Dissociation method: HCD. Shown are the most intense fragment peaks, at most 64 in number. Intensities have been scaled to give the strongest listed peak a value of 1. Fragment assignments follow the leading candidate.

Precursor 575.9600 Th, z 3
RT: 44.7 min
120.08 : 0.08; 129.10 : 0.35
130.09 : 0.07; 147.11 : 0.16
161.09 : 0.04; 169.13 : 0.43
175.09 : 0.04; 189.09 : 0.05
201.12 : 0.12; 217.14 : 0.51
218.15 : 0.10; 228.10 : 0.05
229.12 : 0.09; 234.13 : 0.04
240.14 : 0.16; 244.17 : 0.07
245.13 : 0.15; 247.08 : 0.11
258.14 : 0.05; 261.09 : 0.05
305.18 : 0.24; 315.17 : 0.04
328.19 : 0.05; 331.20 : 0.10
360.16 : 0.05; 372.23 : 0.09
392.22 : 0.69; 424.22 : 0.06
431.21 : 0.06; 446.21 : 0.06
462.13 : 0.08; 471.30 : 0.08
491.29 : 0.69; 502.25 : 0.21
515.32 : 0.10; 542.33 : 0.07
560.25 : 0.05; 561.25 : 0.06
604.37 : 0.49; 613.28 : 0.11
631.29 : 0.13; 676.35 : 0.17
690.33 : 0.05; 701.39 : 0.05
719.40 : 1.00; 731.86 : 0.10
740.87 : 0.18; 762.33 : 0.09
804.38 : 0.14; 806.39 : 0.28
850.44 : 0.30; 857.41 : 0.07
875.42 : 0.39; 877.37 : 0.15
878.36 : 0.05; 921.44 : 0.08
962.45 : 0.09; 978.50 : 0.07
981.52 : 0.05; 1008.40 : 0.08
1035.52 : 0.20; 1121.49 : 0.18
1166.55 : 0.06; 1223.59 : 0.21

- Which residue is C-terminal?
  It is lysine (K).

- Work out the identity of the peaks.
  y1 +K = 147.11, y2 +A = 218.15, y3 +S = 305.18, y4 +S = 392.22, y5 +V = 491.29, y6 +L = 604.37, y7 +D = 719.40, y8 +M = 850.44, y10 +GA = 978.50, y11 +G = 1035.52, y12 +M = 1166.55, y13 +G = 1223.59, y14^2 +K = 676.35, y1-18 = 129.10, y1-17 = 130.09, y2-17 = 201.12, y7-18 = 701.39, internal DL = 229.12, internal MD = 247.08, internal DLV = 328.19, internal MDL = 360.16

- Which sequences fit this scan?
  {"KM[+15.9949]VKGMGGAMDLVSSAK": "probable"}

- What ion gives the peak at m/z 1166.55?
  That peak, m/z 1166.55, is y12: the last 12 residues (MGGAMDLVSSAK), charge 1+.

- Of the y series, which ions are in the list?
  y1, y2, y3, y4, y5, y6, y7, y8, y10, y11, y12, y13 and y14.

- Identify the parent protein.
  Succinyl-CoA:3-ketoacid coenzyme A transferase 1, mitochondrial (OXCT1, P55809), residues 418 to 434.

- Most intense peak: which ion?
  m/z 719.40 represents y7, namely the last 7 residues (DLVSSAK), charge 1+.